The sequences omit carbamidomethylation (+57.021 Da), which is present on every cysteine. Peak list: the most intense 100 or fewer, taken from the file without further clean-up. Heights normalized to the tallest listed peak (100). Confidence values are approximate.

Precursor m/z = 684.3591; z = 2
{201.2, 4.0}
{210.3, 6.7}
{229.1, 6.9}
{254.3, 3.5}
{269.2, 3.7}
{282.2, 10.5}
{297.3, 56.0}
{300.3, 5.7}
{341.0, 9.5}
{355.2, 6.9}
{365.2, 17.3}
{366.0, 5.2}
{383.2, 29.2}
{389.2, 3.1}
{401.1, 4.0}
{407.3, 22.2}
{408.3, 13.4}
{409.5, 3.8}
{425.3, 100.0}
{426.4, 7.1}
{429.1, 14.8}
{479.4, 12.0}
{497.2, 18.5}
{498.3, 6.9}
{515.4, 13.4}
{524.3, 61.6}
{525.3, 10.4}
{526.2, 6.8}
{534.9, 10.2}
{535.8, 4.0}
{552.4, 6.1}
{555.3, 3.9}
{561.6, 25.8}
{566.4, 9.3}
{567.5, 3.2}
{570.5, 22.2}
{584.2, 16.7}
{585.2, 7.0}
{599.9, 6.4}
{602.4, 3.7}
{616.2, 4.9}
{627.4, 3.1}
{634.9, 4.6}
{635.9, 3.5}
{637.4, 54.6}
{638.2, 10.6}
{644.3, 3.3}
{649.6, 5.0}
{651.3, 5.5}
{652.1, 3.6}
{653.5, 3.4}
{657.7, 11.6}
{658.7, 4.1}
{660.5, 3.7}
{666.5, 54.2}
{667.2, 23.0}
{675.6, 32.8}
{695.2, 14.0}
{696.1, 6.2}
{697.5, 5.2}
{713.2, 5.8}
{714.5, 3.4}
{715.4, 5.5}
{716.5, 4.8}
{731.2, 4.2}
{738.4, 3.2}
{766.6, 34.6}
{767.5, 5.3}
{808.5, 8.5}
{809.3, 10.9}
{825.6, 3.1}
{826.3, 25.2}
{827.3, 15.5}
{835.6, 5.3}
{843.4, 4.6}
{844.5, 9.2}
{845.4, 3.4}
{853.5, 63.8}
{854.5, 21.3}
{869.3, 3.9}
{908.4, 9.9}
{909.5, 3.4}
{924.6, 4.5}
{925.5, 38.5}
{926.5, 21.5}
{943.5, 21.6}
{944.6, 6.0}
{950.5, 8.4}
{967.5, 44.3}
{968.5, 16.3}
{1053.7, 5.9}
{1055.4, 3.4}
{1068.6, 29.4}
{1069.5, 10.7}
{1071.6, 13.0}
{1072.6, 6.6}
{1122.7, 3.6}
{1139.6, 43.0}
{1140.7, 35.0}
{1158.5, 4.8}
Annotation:
  210.3 y2
  297.3 y3
  425.3 y4
  524.3 y5
  637.4 y6
  766.6 y7
  853.5 y8
  967.5 y9
  1068.6 y10
  534.9 y10++
  1139.6 y11
  570.5 y11++
  229.1 b2
  300.3 b3
  401.1 b4
  515.4 b5
  602.4 b6
  844.5 b8
  943.5 b9
  1071.6 b10
  1158.5 b11
  407.3 y4-H2O
  835.6 y8-H2O
  950.5 y9-NH3
  282.2 b3-H2O
  383.2 b4-H2O
  497.2 b5-H2O
  584.2 b6-H2O
  826.3 b8-H2O
  925.5 b9-H2O
  201.2 a2
  675.6 precursor-H2O++
  426.4 y4 13C
  525.3 y5 13C
  638.2 y6 13C
  767.5 y7 13C
  827.3 b8-H2O 13C
  845.4 b8 13C
  854.5 y8 13C
  944.6 b9 13C
  968.5 y9 13C
  1069.5 y10 13C
  1072.6 b10 13C
  1140.7 y11 13C
Hits:
1) EVATNSELVQSGK(+6) (99%)
Mods: a heavy SILAC label on K13
Molecular formula: C50[13C]6H96N16O23
Monoisotopic mass: 1366.7036 Da
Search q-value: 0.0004
Precursor neutral mass: 1366.704 Da
Stretches of unproven order: E1-V2, G12-K13

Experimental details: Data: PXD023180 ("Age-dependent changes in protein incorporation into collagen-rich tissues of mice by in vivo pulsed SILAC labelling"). In terms of species, the sample is from Mus musculus. Recorded for this sample: treatment: pulsed SILAC heavy lysine diet. Enzyme used for proteolysis: trypsin. Tandem mass spectra were obtained by CID. MS2 resolution: low (0.5 m/z tolerance).